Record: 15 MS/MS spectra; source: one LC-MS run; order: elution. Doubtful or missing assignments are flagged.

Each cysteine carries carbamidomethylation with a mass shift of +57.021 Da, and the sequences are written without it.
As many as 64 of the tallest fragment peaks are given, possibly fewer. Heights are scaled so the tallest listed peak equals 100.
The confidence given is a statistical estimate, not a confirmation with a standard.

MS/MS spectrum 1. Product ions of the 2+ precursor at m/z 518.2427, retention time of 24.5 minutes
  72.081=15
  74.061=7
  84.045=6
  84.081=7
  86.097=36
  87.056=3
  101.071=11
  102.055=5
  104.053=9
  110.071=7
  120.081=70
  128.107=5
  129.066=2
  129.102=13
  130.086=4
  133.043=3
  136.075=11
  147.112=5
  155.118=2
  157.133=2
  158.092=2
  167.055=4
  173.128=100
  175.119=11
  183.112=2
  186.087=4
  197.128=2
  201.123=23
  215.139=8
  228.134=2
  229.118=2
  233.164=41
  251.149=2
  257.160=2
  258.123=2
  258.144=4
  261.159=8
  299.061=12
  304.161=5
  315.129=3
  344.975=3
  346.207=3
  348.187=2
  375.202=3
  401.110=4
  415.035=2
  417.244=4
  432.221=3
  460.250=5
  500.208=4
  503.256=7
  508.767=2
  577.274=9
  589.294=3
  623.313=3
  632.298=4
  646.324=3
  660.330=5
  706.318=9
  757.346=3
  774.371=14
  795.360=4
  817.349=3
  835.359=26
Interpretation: TVEECIER
ID confidence: 0.99
Lower-ranked matches: none
Precursor error: +0.6 ppm
Observed mass: 1034.471 Da
Annotated peaks: y1 175.119, y2 304.161, y3 417.244, y4 577.274, y5 706.318, y6 835.359, b2 201.123, y1-NH3 158.092, y6-H2O 817.349, b2-H2O 183.112, a1 74.061, a2 173.128, VE internal 229.118, V immonium 72.081, E-H2O immonium 84.045, L/I immonium 86.097, E immonium 102.055, C(cam) immonium 133.043
Likely also present: FLNAENAQK (2+, m/z 517.77): y1 147.112, b2 261.159, y3 346.207, b3 375.202, y4 460.250, y5 589.294, y6 660.330, y7 774.371

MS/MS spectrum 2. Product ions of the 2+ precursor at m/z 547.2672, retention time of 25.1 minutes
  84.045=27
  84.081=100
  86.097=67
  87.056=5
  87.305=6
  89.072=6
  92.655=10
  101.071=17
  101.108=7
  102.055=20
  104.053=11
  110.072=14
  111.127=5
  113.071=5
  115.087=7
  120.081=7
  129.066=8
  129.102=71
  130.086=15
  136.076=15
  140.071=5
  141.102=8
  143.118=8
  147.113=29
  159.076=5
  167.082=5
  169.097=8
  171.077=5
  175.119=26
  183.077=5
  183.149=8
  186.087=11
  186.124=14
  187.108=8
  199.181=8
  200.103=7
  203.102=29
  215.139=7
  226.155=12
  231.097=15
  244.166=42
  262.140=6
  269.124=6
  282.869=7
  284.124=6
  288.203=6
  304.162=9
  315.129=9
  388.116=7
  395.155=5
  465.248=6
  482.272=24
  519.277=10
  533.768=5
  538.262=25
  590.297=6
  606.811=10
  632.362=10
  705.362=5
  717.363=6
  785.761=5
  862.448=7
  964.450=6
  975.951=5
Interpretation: no confident match
Observed mass: 1092.520 Da

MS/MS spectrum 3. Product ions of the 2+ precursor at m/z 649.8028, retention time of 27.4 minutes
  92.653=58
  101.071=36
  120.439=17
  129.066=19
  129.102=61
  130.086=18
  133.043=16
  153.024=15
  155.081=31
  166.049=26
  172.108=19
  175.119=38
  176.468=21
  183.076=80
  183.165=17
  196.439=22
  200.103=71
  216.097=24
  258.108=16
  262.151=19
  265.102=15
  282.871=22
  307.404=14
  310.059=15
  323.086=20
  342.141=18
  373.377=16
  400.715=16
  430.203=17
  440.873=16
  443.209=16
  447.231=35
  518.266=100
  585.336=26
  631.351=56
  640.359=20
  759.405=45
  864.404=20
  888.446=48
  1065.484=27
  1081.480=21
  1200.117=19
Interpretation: no peptide assigned
Observed mass: 1297.591 Da

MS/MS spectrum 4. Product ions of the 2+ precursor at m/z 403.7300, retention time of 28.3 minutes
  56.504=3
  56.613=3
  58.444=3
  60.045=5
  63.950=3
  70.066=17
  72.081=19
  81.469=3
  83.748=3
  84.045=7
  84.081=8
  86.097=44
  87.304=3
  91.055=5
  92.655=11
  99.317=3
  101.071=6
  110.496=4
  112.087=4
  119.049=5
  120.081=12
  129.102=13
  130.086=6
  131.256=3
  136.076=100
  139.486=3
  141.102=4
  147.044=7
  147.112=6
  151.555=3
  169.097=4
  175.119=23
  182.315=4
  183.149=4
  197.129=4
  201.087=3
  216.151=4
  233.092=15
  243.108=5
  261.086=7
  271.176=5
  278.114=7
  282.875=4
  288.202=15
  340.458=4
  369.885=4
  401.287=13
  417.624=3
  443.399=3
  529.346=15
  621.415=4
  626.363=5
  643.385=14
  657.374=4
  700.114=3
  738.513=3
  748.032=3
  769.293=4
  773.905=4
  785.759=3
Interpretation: no reliable match
Observed mass: 805.445 Da

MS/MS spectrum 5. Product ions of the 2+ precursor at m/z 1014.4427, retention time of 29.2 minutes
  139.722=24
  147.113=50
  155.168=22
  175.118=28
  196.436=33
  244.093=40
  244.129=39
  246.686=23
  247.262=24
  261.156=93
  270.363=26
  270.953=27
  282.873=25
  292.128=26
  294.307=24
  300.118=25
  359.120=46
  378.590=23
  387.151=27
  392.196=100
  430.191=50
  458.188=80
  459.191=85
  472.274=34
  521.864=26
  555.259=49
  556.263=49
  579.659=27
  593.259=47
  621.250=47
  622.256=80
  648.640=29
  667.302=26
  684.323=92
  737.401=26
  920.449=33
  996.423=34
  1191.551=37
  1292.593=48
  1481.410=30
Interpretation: none found
Observed mass: 2026.871 Da

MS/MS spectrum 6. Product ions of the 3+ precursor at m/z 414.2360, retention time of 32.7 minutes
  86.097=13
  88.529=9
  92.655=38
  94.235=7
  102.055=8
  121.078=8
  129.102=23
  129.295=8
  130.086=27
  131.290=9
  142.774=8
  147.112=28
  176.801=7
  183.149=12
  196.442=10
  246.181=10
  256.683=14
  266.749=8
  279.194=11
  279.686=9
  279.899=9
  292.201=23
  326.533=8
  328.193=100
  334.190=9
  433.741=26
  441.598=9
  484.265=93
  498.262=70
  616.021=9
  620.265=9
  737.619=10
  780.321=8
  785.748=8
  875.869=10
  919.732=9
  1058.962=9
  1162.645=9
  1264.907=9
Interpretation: no reliable match
Observed mass: 1239.686 Da

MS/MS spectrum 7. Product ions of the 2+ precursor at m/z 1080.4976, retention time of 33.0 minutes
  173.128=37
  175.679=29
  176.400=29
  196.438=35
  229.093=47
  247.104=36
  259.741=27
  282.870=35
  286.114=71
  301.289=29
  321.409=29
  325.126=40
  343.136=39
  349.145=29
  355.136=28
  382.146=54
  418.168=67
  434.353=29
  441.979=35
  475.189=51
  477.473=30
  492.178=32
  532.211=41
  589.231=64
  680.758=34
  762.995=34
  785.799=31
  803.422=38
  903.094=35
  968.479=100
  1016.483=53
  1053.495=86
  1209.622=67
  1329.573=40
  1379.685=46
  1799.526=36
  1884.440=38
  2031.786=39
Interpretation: none found
Observed mass: 2158.981 Da

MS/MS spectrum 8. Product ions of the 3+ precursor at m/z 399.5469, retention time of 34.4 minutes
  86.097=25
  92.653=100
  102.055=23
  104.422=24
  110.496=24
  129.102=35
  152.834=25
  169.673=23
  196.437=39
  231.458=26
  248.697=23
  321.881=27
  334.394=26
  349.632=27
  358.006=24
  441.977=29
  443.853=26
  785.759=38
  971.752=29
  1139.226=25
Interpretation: none found
Observed mass: 1195.619 Da

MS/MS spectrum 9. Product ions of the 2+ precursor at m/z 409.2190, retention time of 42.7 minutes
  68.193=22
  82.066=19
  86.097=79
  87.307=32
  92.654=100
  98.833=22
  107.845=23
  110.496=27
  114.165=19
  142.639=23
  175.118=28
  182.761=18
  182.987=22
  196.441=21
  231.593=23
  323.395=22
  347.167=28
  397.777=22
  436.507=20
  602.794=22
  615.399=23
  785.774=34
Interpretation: unassigned
Observed mass: 816.423 Da

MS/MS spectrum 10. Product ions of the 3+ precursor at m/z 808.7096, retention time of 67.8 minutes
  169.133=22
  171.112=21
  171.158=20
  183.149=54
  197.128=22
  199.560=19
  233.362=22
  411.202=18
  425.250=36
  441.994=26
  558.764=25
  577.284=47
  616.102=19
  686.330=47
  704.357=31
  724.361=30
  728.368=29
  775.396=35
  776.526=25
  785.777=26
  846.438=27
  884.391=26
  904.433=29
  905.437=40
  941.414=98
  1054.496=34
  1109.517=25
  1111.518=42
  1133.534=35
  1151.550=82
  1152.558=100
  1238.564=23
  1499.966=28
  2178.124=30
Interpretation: none found
Observed mass: 2423.107 Da

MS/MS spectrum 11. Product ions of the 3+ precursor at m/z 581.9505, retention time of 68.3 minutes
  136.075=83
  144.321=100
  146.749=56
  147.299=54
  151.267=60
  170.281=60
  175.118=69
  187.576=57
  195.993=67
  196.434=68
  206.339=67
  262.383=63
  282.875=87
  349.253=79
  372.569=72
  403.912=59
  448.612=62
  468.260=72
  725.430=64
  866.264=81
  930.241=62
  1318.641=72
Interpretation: not identified
Observed mass: 1742.830 Da

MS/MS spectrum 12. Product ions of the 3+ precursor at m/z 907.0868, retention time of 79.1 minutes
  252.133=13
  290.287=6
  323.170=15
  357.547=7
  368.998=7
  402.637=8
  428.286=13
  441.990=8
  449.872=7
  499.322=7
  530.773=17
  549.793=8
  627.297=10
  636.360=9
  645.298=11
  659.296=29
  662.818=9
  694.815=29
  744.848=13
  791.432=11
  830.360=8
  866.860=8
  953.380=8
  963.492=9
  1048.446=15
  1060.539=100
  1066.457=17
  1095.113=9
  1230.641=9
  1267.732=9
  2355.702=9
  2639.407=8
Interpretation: no confident match
Observed mass: 2718.239 Da

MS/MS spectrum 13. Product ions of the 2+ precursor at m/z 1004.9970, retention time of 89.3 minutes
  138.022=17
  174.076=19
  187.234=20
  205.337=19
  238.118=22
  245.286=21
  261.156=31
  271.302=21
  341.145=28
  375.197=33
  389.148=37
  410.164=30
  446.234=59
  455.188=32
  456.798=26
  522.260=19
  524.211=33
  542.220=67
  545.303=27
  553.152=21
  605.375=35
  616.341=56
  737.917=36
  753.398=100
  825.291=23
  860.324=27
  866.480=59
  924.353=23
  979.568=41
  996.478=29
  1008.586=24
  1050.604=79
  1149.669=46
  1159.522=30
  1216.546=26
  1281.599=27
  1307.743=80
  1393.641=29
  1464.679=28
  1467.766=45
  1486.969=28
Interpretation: (pyro)-QTAGNSCGTVALLHAVANNK
ID confidence: 0.99
Lower-ranked matches: none
Precursor error: -0.1 ppm
Observed mass: 2007.979 Da
Annotated peaks: y2 261.156, y3 375.197, y4 446.234, y5 545.303, y6 616.341, y7 753.398, y8 866.480, y9 979.568, y10 1050.604, y11 1149.669, y13 1307.743, y14 1467.766, b4 341.145, b5 455.188, b6 542.220, b9 860.324, b14 1393.641, b15 1464.679, b6-H2O 524.211, precursor-NH3^2 996.478

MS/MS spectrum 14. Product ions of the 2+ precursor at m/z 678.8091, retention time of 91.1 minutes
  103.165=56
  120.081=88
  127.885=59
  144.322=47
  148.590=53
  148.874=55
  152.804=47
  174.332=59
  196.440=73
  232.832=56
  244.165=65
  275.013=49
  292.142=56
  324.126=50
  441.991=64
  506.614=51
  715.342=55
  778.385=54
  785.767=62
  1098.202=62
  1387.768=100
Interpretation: no reliable match
Observed mass: 1355.604 Da

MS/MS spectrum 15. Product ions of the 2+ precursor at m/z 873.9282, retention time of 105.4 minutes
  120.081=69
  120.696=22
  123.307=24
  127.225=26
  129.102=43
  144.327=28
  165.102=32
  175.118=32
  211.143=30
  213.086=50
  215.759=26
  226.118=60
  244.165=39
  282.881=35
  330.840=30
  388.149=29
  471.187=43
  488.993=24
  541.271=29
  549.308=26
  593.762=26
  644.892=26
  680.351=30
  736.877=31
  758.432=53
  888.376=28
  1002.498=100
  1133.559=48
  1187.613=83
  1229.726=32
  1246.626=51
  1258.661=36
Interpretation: unidentified
Observed mass: 1745.842 Da

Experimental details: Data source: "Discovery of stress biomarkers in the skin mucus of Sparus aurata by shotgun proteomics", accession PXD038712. Organism of origin: Sparus aurata. The sample: material: skin mucus; treatment: hypoxia. Peptides were produced with trypsin as the protease. Measurements were performed with Q Exactive as the instrument.